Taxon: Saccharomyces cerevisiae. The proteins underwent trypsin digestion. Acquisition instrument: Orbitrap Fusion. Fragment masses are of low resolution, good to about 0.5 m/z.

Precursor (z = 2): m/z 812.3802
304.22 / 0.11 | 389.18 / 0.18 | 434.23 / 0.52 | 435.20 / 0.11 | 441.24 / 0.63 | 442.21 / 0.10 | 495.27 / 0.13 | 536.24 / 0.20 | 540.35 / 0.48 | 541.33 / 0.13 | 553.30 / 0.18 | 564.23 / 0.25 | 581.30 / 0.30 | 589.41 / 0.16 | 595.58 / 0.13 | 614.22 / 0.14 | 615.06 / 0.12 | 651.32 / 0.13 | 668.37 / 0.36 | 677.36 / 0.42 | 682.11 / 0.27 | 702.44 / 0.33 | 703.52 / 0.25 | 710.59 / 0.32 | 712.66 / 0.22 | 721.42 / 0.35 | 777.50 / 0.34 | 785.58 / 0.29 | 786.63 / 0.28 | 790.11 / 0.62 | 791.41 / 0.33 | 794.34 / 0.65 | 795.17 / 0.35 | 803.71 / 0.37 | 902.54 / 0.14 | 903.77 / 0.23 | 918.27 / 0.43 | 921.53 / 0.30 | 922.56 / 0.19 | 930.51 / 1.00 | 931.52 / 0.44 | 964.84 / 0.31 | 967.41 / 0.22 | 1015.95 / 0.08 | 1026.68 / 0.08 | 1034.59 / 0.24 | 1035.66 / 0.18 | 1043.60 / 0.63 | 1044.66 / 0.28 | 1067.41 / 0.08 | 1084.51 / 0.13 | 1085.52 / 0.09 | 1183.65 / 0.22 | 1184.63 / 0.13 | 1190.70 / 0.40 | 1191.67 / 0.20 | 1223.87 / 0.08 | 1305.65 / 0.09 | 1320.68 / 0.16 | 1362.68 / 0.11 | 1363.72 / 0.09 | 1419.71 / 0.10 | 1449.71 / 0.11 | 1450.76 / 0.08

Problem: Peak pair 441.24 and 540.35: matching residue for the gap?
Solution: The match is valine (V): gap 99.11, residue mass 99.07.

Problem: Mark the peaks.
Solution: y2 = 304.22, y3 = 441.24, y4 = 540.35, y5 = 668.37, y7 = 930.51, y8 = 1043.60, y9 = 1190.70, y10 = 1305.65, y11 = 1362.68, y11++ = 682.11, y12 = 1419.71, y12++ = 710.59, b4 = 434.23, b5 = 581.30, b9 = 1084.51, b10 = 1183.65, b11 = 1320.68, b12 = 1449.71, y5-NH3 = 651.32, y8-NH3 = 1026.68, b7-H2O = 791.41, b9-NH3 = 1067.41, a5 = 553.30, parent-H2O++ = 803.71, b4 isotope = 435.20, y3 isotope = 442.21, y4 isotope = 541.33, y7 isotope = 931.52, y8 isotope = 1044.66, b9 isotope = 1085.52, b10 isotope = 1184.63, y9 isotope = 1191.67, y11 isotope = 1363.72, b12 isotope = 1450.76

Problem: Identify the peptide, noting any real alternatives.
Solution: [Carbamidomethyl]-FGGDFLDFQVHER
ID confidence: 0.85
Alternatives: something else [0.15]

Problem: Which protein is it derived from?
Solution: Actin-related protein 7 (ARP7, Q12406), residues 184 to 196.

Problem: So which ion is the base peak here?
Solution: m/z 930.51 is y7: the last 7 residues (DFQVHER), charge 1+.

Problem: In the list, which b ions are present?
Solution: b4, b5, b9, b10, b11 and b12.

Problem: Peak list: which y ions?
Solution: y2, y3, y4, y5, y7, y8, y9, y10, y11 and y12.